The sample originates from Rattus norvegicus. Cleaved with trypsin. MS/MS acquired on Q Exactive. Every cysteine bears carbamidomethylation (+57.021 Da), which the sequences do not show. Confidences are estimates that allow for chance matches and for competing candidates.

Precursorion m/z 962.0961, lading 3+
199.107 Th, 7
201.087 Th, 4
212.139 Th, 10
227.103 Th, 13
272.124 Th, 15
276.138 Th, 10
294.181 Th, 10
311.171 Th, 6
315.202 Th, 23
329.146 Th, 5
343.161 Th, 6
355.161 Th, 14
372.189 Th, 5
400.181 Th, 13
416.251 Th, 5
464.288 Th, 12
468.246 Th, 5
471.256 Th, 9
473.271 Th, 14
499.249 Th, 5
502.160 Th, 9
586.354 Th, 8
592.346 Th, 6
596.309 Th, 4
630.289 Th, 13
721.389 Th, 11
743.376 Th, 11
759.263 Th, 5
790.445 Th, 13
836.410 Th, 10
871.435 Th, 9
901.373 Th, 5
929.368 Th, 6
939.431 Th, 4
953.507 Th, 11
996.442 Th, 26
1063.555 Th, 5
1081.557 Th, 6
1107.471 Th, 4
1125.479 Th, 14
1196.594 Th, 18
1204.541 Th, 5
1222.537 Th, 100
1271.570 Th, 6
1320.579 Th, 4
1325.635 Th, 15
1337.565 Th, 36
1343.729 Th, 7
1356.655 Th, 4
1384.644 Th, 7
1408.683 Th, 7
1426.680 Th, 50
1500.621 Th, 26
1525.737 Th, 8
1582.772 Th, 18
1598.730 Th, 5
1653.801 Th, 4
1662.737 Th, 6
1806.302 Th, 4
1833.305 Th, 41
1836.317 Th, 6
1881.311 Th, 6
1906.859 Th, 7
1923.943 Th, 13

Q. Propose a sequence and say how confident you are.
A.
- M[+15.9949]KPEGAIQNNDGLYDPECDEQGLFK, 99%

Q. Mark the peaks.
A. 199.107 -> internal PE-CO; 212.139 -> b2-CH4SO; 227.103 -> internal PE; 276.138 -> b2; 294.181 -> y2; 355.161 -> internal PEGA; 372.189 -> b7²⁺; 400.181 -> internal NDGL; 464.288 -> y4; 468.246 -> internal PEGAI; 502.160 -> internal DPEC; 592.346 -> y5; 630.289 -> b6; 721.389 -> y6; 743.376 -> b7; 759.263 -> internal PECDEQ; 836.410 -> y7; 871.435 -> b8; 996.442 -> y8; 1107.471 -> y9-H2O; 1125.479 -> y9; 1204.541 -> y10-H2O; 1222.537 -> y10; 1271.570 -> b12; 1337.565 -> y11; 1356.655 -> a13; 1384.644 -> b13; 1500.621 -> y12; 1598.730 -> b15-CH4SO; 1662.737 -> b15

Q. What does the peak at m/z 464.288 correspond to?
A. Ion y4 is the peak at m/z 464.288: the last 4 residues (GLFK), charge 1+.

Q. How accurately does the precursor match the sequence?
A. The deviation from the calculated m/z of 962.0970 is -0.9 ppm.

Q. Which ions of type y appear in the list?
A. y2, y4, y5, y6, y7, y8, y9, y10, y11 and y12.